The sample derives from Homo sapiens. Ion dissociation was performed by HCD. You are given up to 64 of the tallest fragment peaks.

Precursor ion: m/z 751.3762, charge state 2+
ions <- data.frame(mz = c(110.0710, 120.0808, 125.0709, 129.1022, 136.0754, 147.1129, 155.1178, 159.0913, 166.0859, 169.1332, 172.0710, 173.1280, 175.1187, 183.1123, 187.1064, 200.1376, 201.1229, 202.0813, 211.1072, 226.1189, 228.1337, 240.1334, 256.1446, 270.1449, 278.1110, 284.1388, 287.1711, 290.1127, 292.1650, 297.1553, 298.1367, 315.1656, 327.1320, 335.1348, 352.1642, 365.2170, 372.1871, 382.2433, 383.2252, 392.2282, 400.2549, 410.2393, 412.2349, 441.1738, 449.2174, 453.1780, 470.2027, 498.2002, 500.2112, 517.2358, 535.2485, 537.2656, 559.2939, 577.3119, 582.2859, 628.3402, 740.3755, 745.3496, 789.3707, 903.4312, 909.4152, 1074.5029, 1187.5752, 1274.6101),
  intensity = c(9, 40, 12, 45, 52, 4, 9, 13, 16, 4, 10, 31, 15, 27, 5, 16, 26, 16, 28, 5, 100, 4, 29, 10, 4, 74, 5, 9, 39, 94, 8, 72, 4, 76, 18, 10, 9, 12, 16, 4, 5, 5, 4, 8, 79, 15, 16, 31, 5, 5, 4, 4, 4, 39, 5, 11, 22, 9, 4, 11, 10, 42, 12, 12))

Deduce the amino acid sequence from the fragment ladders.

Charge 2+ and m/z 751.3762 put the neutral mass of the precursor at 1500.738 Da.

y ladder from the C-terminus, baseline water + proton = 19.018:
y1 166.0859: +147.0681 = F
y2 352.1642: +186.0783 = W
y3 449.2174: +97.0532 = P
y4 577.3119: +128.0945 = K
y5 740.3755: +163.0636 = Y
y6 903.4312: +163.0557 = Y
y8 1074.5029: +171.0717 = possibly G + N
y9 1187.5752: +113.0723 = L/I
y10 1274.6101: +87.0349 = S
Remainder from the last y ion to MH+: 227.14 = possibly A + R, or L/I + N, or Q + V

Stepping through the b ions from the N-terminus, beginning from a proton (1.007):
b2 228.1337: +227.1264 = possibly A + R, or L/I + N, or Q + V
b3 315.1656: +87.0319 = S

Combined: <gap 227.1264>SL<gap 171.0717>YYKPWF. These steps give only the mass of each gap. I and L are not distinguished.

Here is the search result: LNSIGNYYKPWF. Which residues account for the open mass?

Gap 227.1264 -> LN (227.127)
Gap 171.0717 -> GN (171.064)
Peptide mass: 1500.740 Da (calculated).

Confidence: high
Peak labels:
imm. F: 120.0808
imm. Y: 136.0754
imm. W: 159.0913
y1: 166.0859
internal GN: 172.0710
internal SI-28: 173.1280
internal SI-18: 183.1123
a2: 200.1376
internal SI: 201.1229
internal NS: 202.0813
b2-17: 211.1072
b2: 228.1337
internal PW-28: 256.1446
internal NY: 278.1110
internal PW: 284.1388
a3: 287.1711
internal YK: 292.1650
b3-18: 297.1553
b3-17: 298.1367
b3: 315.1656
internal YY: 327.1320
internal GNY: 335.1348
y2: 352.1642
internal NSIG: 372.1871
b4-18: 410.2393
internal KPW: 412.2349
internal NYY: 441.1738
y3: 449.2174
internal GNYY: 498.2002
y4: 577.3119
b6-17: 582.2859
y5: 740.3755
b7-17: 745.3496
y6: 903.4312
y8: 1074.5029
y9: 1187.5752
y10: 1274.6101